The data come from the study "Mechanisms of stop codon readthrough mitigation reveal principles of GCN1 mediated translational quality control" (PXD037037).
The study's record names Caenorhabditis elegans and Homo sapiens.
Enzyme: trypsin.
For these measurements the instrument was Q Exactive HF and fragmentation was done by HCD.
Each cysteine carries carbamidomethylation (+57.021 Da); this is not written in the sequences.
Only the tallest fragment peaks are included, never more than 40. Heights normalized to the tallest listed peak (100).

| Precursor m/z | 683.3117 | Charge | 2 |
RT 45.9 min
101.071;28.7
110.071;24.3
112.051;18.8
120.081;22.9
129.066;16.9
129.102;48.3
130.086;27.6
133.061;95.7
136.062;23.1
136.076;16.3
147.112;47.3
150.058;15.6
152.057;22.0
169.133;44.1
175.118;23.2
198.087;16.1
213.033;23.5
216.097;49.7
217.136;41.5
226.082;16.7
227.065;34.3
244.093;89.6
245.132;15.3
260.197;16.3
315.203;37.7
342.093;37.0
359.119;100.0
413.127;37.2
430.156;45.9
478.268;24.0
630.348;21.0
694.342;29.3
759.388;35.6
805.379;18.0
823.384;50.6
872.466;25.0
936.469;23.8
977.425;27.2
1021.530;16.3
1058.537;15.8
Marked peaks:
Q immonium 101.071
y1-H2O 129.102
y1-NH3 130.086
y1 147.112
a2 216.097
b2-H2O 226.082
b2-NH3 227.065
b2 244.093
y2 260.197
b3-NH3 342.093
b3 359.119
b4-NH3 413.127
b4 430.156
y4 478.268
y6-CH4SO 630.348
y6 694.342
y7-CH4SO 759.388
y7-H2O 805.379
y7 823.384
y8-CH4SO 872.466
y8 936.469
y10-CH4SO 1058.537
Peptide candidates:
#1 DQDAIETDAM(ox)IK | 98%
PTMs: oxidation on M10
Chemical formula: C55H92N14O24S
Monoisotopic mass: 1364.6130 Da
Precursor error: -3.0 ppm
Bond coverage: 8 of 11
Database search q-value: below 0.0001
Precursor neutral mass: 1364.609 Da
Order not shown by the fragments: D1-Q2, T7-D8, A9-M10